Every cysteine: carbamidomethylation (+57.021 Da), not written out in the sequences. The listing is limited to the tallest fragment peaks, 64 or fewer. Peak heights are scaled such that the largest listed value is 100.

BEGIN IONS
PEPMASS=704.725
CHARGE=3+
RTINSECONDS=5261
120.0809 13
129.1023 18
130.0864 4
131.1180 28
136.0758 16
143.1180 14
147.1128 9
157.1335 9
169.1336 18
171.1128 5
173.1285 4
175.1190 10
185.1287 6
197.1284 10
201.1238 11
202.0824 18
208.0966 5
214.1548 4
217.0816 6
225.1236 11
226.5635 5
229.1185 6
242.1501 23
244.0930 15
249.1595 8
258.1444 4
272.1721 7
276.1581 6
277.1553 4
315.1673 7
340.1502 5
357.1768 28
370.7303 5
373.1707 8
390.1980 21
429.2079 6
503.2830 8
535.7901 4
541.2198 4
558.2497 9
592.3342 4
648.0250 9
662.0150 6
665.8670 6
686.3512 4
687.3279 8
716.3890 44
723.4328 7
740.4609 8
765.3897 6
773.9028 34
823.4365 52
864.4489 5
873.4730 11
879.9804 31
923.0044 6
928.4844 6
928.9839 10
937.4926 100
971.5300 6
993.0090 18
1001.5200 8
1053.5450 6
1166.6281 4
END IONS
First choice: AVPVEDEGLLEKVKDLMVK
Confidence: low
Observed mass: 2111.153 Da
Labelled peaks:
* 129.1023 = y1-H2O
* 130.0864 = y1-NH3
* 143.1180 = a2
* 147.1128 = y1
* 171.1128 = b2
* 648.0250 = y17+++
* 873.4730 = y15++
* 923.0044 = y16++
* 971.5300 = y17++

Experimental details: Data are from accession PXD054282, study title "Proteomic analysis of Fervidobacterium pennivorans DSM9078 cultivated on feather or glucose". The sample is from Fervidobacterium pennivorans DSM 9078. Conditions of this sample: strain: DSM 9078; genome: CP003260. Digestion: trypsin. The instrument was Orbitrap Exploris 480.